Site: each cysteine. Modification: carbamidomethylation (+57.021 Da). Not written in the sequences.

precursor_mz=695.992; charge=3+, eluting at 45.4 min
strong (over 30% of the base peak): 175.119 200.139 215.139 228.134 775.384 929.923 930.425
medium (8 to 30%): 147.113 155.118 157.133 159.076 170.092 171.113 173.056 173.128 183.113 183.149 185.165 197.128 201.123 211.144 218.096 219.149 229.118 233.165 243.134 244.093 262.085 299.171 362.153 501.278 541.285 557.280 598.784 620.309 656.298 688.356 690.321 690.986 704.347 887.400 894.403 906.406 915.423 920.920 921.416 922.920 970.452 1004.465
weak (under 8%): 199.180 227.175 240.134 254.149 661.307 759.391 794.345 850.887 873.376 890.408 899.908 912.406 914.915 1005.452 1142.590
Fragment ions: 175.119 y1 +R, 557.280 y5, 704.347 y6 +F, 775.384 y7 +A, 890.408 y8 +D, 794.345 y14++, 850.887 y15++ +L, 894.403 y16++ +S, 929.923 y17++ +A, 228.134 b2 +NI, 299.171 b3 +A, 873.376 y8-NH3, 920.920 y17-H2O++, 921.416 y17-NH3++, 200.139 a2, 690.321 prec-NH3+++, 930.425 y17++ iso1
Call: NIASLGEIFVNDAFSASHR, carrying a calcium ion in place of two protons (+37.947 Da) at an undetermined site, probability 90%
Organism: Coprothermobacter proteolyticus

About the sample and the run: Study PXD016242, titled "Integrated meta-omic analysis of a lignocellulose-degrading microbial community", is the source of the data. The protein sample was treated with trypsin for digestion. How were the spectra acquired? On Q Exactive, using HCD.